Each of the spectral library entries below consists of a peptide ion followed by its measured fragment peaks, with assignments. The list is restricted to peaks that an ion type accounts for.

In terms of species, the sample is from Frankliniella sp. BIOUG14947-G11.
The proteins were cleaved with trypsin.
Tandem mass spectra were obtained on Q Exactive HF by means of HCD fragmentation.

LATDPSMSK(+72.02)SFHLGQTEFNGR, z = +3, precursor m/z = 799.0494
997.971;999 = y17++,
185.128;367 = b2,
157.133;275 = a2,
908.420;238 = y8,
1106.007;208 = y19++,
905.927;163 = y15++,
949.445;153 = y16++,
1055.480;126 = y18++,
840.410;116 = y14++,
989.463;110 = y17-NH3++,
1021.502;100 = y9,
1158.562;98 = y10,
383.193;84 = b4-H2O,
401.202;78 = b4,
988.964;70 = y17-H2O++,
793.049;69 = precursor-H2O+++,
1141.519;69 = y20++,
1392.667;60 = y12,
217.082;60 = TD internal,
120.081;53 = imm. F,
185.092;52 = PS internal,
286.176;48 = b3,
110.072;47 = imm. H,
796.894;45 = y13++,
199.072;44 = TD-H2O internal,
175.118;37 = y1,
723.343;36 = y6,
697.338;35 = y12++ 13C,
940.440;35 = y16-H2O++,
157.097;34 = PS-CO internal,
851.394;33 = y7,
696.835;33 = y12++,
268.165;32 = b3-H2O,
189.087;31 = TD-CO internal
Estimated probability: 90%

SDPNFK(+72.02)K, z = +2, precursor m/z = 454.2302
353.200;999 = y5++,
705.393;500 = y5,
608.340;272 = y4,
175.071;212 = a2,
203.066;168 = b2,
129.102;165 = y1-H2O,
344.686;154 = y5-NH3++,
347.229;116 = y2,
212.103;96 = PN internal,
494.297;81 = y3,
120.081;64 = imm. F,
147.113;62 = y1
Estimated probability: 90%

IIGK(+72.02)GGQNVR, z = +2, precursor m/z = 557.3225
887.468;999 = y8,
199.180;532 = a2,
630.331;488 = y6,
227.175;197 = b2,
175.119;102 = y1,
1000.548;89 = y9,
573.310;81 = y5,
444.236;71 = y8++,
258.145;64 = GK(+72.02) internal,
830.445;61 = y7,
500.781;55 = y9++,
371.227;53 = IGK(+72.02) internal,
415.726;41 = y7++,
870.446;38 = y8-NH3,
388.229;31 = y3
Estimated probability: 90%

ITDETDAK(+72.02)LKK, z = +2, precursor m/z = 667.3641
1119.584;999 = y9,
610.821;934 = y10++,
187.144;610 = a2,
875.517;448 = y7,
560.297;439 = y9++,
1220.633;435 = y10,
215.139;366 = b2,
659.445;281 = y5,
774.468;247 = y6,
147.112;203 = y1,
217.082;193 = TD internal,
1004.559;182 = y8,
129.102;180 = y1-H2O,
601.816;171 = y10-H2O++,
658.357;167 = precursor-H2O++,
502.786;155 = y8++,
493.779;143 = y8-H2O++,
346.123;129 = TDE internal,
275.208;121 = y2,
588.407;98 = y4,
388.291;86 = y3,
245.076;86 = DE internal,
312.154;85 = b3-H2O,
330.165;84 = b3,
197.128;84 = b2-H2O,
1101.568;78 = y9-H2O,
438.264;60 = y7++,
946.429;55 = b8,
130.086;46 = y1-NH3
Estimated probability: 90%